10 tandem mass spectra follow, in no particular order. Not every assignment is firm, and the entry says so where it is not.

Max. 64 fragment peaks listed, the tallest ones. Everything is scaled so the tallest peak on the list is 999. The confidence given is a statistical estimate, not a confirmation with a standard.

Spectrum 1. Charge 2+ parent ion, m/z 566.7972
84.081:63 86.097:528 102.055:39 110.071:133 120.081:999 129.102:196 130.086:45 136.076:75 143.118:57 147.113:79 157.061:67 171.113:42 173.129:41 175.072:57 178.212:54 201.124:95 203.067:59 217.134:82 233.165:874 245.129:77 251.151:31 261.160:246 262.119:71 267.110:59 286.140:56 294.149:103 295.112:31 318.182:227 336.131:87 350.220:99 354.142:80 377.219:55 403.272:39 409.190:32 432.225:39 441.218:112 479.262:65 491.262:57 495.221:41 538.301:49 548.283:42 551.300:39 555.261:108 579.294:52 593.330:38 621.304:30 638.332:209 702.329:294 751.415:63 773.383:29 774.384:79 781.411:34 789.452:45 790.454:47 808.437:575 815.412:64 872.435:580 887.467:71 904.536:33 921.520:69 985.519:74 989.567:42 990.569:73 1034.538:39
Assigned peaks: K-NH3 immonium 84.081; L/I immonium 86.097; F immonium 120.081; y_1-H2O+ 129.102; y_1-NH3+ 130.086; LG-CO internal 143.118; y_1+ 147.113; LG internal 171.113; a_2+ 233.165; b_2+ 261.160; FN internal 262.119; y_2+ 294.149; FM(+15.99) internal 295.112; b_3+ 318.182; y_3-CH4SO+ 377.219; FNF internal 409.190; GIFN internal 432.225; y_3+ 441.218; y_4-CH4SO+ 491.262; y_4+ 555.261; y_5-CH4SO+ 638.332; y_5+ 702.329; y_6-CH4SO+ 751.415; y_7-CH4SO+ 808.437; y_6+ 815.412; y_7+ 872.435; y_8-CH4SO+ 921.520; y_8+ 985.519
Proposed peptides:
1. FLGIFNFM(+15.99)K (confident)

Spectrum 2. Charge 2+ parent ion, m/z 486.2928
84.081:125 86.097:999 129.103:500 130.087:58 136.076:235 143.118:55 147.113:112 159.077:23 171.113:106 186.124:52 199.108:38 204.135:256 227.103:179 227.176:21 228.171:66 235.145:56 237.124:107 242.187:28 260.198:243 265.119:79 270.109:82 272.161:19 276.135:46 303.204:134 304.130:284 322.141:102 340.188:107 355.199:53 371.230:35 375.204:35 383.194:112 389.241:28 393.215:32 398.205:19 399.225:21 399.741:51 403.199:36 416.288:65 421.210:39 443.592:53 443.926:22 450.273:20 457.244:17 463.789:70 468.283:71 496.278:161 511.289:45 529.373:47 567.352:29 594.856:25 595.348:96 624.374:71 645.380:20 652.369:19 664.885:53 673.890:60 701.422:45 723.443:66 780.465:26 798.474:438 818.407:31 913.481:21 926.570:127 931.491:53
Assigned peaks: nothing assigned
Proposed peptides: unknown

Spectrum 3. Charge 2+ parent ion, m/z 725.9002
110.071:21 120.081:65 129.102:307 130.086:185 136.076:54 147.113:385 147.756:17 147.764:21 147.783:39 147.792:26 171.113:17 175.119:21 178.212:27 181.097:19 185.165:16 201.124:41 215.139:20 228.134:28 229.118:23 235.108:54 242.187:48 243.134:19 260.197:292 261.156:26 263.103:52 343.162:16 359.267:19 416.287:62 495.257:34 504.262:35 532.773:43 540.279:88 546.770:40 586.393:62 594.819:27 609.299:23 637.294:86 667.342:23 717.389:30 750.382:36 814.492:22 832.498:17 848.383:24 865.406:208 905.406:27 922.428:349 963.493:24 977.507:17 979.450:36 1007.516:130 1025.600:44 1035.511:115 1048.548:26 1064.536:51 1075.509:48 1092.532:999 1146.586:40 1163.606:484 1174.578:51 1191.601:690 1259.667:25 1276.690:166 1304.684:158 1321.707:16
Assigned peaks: nothing assigned
Proposed peptides: unknown

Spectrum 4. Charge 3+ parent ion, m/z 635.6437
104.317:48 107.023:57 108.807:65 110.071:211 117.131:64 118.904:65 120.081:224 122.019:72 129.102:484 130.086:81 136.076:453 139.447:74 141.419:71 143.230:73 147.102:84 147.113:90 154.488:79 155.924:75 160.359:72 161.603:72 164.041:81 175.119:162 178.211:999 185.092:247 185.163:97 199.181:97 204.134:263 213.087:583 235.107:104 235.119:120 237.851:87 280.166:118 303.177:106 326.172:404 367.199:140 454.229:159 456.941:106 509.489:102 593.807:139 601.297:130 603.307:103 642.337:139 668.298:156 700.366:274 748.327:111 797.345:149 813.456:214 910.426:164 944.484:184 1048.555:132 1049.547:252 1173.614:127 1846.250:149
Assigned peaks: nothing assigned
Proposed peptides: unassigned

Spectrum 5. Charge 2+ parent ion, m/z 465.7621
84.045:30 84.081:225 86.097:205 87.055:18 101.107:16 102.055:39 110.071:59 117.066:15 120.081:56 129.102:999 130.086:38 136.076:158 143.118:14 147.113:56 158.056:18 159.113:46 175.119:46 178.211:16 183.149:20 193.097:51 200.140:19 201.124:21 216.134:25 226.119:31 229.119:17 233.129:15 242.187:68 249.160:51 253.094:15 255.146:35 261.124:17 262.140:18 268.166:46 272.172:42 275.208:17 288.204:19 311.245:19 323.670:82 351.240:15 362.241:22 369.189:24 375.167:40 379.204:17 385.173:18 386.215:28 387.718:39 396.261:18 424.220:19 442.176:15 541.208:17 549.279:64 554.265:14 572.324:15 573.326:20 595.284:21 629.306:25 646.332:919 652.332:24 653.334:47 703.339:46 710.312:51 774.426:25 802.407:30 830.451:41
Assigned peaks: K-NH3 immonium 84.081; L/I immonium 86.097; N immonium 87.055; K immonium 101.107; Y immonium 136.076; y_1+ 175.119; y_2-NH3+ 255.146; y_2+ 272.172; y_5++ 323.670; y_3-NH3+ 369.189; PYN internal 375.167; y_6-NH3++ 379.204; y_3+ 386.215; y_6++ 387.718; y_4+ 549.279; y_5-NH3+ 629.306; y_5+ 646.332; y_6+ 774.426
Proposed peptides:
1. (+42.01)-LKPYNPR selected as M+1 (probable)

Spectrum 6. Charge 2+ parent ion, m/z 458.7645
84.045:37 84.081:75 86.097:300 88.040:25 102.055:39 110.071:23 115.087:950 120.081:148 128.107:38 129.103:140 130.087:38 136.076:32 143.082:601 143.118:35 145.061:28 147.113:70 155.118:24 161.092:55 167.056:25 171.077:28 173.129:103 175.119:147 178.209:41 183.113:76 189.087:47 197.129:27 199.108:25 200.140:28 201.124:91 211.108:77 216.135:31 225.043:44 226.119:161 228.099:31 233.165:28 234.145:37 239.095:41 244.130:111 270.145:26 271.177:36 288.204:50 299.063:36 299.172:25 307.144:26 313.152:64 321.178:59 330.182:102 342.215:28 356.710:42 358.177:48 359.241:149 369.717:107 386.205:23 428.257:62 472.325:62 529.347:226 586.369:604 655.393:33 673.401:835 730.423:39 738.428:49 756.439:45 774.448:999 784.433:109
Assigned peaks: L/I immonium 86.097; SG internal 145.061; TS-CO internal 161.092; TS-H2O internal 171.077; y_1+ 175.119; TS internal 189.087; y_2-NH3+ 271.177; y_2+ 288.204; GGLA internal 299.172; y_3-NH3+ 342.215; y_3+ 359.241; y_4+ 472.325; y_5+ 529.347; y_6+ 586.369; y_7-H2O+ 655.393; y_7+ 673.401; y_8-H2O+ 756.439; y_8+ 774.448
Proposed peptides:
1. (+42.01)-VTSGGLALR selected as M+1 (probable)

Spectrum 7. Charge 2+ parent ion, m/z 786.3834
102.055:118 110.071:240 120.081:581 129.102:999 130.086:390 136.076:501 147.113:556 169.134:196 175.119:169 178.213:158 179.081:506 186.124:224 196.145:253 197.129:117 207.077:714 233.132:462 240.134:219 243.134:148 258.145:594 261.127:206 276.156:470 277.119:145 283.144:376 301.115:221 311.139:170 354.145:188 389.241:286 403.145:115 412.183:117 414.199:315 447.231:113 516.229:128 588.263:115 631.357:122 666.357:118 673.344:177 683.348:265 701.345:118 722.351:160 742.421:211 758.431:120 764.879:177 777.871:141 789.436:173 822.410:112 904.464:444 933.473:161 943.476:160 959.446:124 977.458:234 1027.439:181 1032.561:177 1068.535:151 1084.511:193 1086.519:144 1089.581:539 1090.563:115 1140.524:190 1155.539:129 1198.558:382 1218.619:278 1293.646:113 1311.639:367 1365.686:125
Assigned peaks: E immonium 102.055; F immonium 120.081; y_1-H2O+ 129.102; y_1-NH3+ 130.086; Y immonium 136.076; y_1+ 147.113; y_2-H2O+ 258.145; y_2+ 276.156; y_3+ 389.241; DGTE internal 403.145; y_12++ 683.348; y_7+ 789.436; y_8+ 904.464; y_9+ 1032.561; y_10+ 1089.581; y_11+ 1218.619; y_12+ 1365.686
Proposed peptides:
1. (+42.01)-YFEGKDGTEIIEK selected as M+1 (confident)

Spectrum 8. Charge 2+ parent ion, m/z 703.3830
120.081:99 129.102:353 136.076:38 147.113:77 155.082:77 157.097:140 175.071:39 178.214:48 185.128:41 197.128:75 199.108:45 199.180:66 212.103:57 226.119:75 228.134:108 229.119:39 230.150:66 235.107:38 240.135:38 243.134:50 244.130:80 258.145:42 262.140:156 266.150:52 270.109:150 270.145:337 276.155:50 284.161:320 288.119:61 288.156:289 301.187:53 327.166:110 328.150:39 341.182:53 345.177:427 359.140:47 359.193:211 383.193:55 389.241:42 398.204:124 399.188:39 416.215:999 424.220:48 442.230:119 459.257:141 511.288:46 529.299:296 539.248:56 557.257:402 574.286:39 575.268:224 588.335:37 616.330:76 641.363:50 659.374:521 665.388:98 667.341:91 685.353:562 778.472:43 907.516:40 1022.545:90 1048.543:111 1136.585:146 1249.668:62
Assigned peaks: nothing assigned
Proposed peptides: no peptide assigned

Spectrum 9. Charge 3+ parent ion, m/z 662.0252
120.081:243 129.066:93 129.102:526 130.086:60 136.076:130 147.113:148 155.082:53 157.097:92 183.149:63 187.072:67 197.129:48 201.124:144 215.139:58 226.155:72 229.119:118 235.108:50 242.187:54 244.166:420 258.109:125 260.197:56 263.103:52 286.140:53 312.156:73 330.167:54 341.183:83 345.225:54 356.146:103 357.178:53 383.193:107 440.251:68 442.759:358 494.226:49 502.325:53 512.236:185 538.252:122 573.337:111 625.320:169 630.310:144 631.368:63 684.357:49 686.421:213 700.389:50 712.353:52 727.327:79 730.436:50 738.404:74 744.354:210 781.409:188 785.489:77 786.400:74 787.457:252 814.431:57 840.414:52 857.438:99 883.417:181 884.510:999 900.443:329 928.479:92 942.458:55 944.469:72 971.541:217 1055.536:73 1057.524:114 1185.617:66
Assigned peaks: y_1-H2O+ 129.102; y_1-NH3+ 130.086; y_1+ 147.113; y_2-H2O+ 242.187; y_2+ 260.197; GN(+0.98)L internal 286.140; SPGV internal 341.183; PGVE internal 383.193; y_8++ 442.759; y_4+ 502.325; PGVEE internal 512.236; PGVEEI internal 625.320; y_5+ 631.368; y_6+ 730.436; y_7+ 787.457; y_8+ 884.510; y_9+ 971.541
Proposed peptides:
1. (+42.01)-ITKEDVGN(+0.98)LSPGVEEILK (probable)
2. (+42.01)-ITKEDVGNLSPGVEEILK selected as M+1 (unlikely)
The extra dalton could be deamidation or an isotope peak.

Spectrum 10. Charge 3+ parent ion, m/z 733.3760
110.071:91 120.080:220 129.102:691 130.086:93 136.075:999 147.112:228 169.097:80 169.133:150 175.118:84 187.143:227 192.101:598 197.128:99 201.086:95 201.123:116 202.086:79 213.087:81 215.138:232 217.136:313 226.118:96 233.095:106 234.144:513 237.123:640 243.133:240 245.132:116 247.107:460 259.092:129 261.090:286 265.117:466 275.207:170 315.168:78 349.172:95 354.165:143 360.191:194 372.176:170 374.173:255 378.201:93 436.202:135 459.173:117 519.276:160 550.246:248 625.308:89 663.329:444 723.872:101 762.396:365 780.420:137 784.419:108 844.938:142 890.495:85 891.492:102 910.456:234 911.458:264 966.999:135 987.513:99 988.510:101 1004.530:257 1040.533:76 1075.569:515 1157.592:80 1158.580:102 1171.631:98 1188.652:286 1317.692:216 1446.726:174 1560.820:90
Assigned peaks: y_1-H2O+ 129.102; y_1-NH3+ 130.086; Y immonium 136.075; y_1+ 147.112; TI-CO internal 187.143; TI-H2O internal 197.128; TI internal 215.138; IM-CO internal 217.136; ME-CO internal 233.095; y_2+ 234.144; a_2+ 237.123; EL internal 243.133; IM internal 245.132; b_2-H2O+ 247.107; EE internal 259.092; ME internal 261.090; b_2+ 265.117; LNS internal 315.168; y_3+ 349.172; ELE-H2O internal 354.165; b_3-H2O+ 360.191; ELE internal 372.176; IME internal 374.173; b_3+ 378.201; y_4+ 436.202; y_5+ 550.246; y_6+ 663.329; y_13++ 723.872; y_7+ 762.396; y_14++ 780.420; y_15++ 844.938; y_8+ 890.495; y_8+ iso1 891.492; y_16++ 910.456; y_17++ 966.999; y_9-NH3+ 987.513; y_9-NH3+ iso1 988.510; y_9+ 1004.530; y_10+ 1075.569; y_11-NH3+ 1171.631; y_11+ 1188.652; y_12+ 1317.692; y_13+ 1446.726
Proposed peptides:
1. YTIMELEELANKVLNSDSK selected as M+1 (probable)

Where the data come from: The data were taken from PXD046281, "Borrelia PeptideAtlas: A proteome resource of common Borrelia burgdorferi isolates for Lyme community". Species sampled: Borreliella burgdorferi.